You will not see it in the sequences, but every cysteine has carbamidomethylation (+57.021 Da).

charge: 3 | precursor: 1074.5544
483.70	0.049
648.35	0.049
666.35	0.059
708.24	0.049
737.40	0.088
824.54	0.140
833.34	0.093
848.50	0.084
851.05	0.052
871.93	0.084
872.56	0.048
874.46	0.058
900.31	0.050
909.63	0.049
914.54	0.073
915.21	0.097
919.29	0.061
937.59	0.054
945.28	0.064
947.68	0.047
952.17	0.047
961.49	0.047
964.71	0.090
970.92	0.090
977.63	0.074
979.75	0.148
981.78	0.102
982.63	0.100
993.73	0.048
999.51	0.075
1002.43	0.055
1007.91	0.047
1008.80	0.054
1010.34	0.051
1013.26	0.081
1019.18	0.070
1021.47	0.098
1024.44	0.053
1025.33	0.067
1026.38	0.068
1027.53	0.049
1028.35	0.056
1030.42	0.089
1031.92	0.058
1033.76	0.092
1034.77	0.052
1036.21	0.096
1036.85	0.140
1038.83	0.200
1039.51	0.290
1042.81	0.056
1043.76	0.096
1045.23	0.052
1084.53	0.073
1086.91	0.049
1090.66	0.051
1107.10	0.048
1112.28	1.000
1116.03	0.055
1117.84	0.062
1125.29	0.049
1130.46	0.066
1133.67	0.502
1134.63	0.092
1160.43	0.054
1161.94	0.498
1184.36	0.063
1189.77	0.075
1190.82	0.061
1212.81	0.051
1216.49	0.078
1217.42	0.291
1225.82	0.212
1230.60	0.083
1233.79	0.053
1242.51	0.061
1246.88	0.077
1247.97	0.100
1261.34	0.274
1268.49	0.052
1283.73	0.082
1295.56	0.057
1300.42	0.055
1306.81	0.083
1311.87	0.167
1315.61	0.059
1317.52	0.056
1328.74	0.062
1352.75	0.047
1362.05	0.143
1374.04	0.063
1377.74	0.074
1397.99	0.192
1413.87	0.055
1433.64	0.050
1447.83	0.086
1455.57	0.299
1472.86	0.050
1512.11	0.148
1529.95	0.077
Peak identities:
737.40  y6
824.54  y7
914.54  y16^2+
937.59  y8
970.92  y27^3+ or y17^2+
979.75  b19-H2O^2+
999.51  b10
1036.21  b20-H2O^2+
1036.85  y9 or b20-NH3^2+
1039.51  b11-NH3
1045.23  b20^2+
1112.28  y20^2+
1133.67  y10
1134.63  y10 13C
1161.94  y21^2+
1225.82  y22^2+
1246.88  y11
1261.34  y23^2+
1311.87  y24^2+
1362.05  y12
1377.74  b14-NH3
1397.99  y26^2+
1455.57  y27^2+
1512.11  y28^2+
Assignment: QAIDGDTAQVGPQISEHLN[Deamidated]IPVISYAQN[Deamidated]LK
Confidence in the match: tentative
Runners-up: QAIDGDTAQVGPQISEHLN[Deamidated]IPVISYAQ[Deamidated]NLK - speculative
These differ only in where the modification sits.
Measured neutral mass: 3220.641 Da

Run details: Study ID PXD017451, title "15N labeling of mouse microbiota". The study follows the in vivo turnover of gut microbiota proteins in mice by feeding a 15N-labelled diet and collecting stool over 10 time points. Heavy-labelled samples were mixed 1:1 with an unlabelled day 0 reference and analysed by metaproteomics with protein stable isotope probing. Sample conditions: organism: Mus musculus gut microbiota; material: stool; treatment: 15N-labelled diet; mixture: labelled sample plus unlabelled day 0 reference. The enzyme used for digestion was trypsin. Which instrument and fragmentation? LTQ Orbitrap Elite and CID. Fragment tolerance: 0.5 m/z.